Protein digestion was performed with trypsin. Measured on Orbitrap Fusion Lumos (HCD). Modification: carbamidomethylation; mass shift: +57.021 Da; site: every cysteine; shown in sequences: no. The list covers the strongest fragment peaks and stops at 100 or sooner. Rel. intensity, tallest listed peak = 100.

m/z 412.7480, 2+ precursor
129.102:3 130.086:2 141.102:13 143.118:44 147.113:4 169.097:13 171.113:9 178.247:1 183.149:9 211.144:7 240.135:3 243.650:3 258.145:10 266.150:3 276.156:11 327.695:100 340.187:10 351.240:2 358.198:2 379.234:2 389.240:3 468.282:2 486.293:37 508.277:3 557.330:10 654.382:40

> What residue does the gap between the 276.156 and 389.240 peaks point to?
The spacing comes out at 113.084. That corresponds to leucine or isoleucine (L/I), residue mass 113.084.

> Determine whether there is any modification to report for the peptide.
No, none.

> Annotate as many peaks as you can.
147.11,y_1 +K
276.16,y_2 +E
389.24,y_3 +I
486.29,y_4 +P
243.65,y_4++
557.33,y_5 +A
654.38,y_6 +P
327.70,y_6++
171.11,b_2 +GL
129.10,y_1-H2O
130.09,y_1-NH3
258.15,y_2-H2O
468.28,y_4-H2O
143.12,a_2
141.10,int(PA-CO)
169.10,int(PA)
183.15,int(LP-CO)
211.14,int(LP)
266.15,int(PAP)
340.19,int(PIE)
379.23,int(LPAP)
508.28,int(PAPIE)

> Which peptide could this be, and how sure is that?
GLPAPIEK
ID confidence: 99%

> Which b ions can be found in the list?
b2.

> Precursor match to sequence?
The deviation from the calculated m/z of 412.7475 is +1.3 ppm.